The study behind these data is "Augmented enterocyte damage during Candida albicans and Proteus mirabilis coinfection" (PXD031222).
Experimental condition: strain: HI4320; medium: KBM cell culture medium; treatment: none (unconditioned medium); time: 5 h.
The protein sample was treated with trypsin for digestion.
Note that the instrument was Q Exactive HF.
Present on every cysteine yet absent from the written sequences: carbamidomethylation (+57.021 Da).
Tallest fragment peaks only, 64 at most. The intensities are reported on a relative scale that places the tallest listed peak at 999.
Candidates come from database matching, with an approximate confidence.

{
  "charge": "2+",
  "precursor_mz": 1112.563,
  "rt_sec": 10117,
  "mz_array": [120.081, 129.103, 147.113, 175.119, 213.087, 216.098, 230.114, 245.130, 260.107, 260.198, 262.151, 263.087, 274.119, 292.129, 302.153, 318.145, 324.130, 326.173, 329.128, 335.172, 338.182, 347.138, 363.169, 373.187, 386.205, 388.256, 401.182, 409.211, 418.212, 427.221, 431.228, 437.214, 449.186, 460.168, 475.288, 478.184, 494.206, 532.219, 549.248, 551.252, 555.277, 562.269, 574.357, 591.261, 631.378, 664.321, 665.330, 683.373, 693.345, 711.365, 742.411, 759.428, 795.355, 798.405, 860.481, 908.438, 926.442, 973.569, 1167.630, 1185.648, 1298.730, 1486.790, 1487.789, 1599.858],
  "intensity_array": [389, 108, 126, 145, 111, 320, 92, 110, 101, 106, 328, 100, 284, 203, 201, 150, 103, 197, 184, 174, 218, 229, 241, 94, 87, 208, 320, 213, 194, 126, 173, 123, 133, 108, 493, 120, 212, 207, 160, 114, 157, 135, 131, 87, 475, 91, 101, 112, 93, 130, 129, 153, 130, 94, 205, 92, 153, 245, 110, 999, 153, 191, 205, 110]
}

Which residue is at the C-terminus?
Lysine [K].

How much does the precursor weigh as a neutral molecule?
With 1.00728 as the proton mass, (m/z − 1.00728) × 2 = 2223.111 Da.

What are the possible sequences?
FSGAMMLGMIPDLTQGVSGAIK, 0.99

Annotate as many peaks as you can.
ion	m/z
y(1)	147.113
y(2)	260.198
y(4)	388.256
y(5)	475.288
y(6)	574.357
y(7)	631.378
y(8)	759.428
y(9)	860.481
y(10)	973.569
y(12)	1185.648
y(13)	1298.730
y(15)	1486.790
b(3)	292.129
b(4)	363.169
b(5)	494.206
b(8)	795.355
y(1)-H2O	129.103
y(8)-NH3	742.411
y(12)-H2O	1167.630
b(3)-H2O	274.119
a(4)	335.172
internal-PD	213.087
internal-SGA	216.098
internal-TQ	230.114
internal-ML	245.130
internal-GAM	260.107
internal-MM	263.087
internal-MLG	302.153
internal-IPD	326.173
internal-SGAM	347.138
internal-TQGV	386.205
internal-PDLT	427.221
internal-PDLTQ	555.277
imm. F	120.081
y(15) 13C	1487.789

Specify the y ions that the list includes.
y1, y2, y4, y5, y6, y7, y8, y9, y10, y12, y13 and y15.

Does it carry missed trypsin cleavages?
None were missed.

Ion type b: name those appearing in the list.
b3, b4, b5 and b8.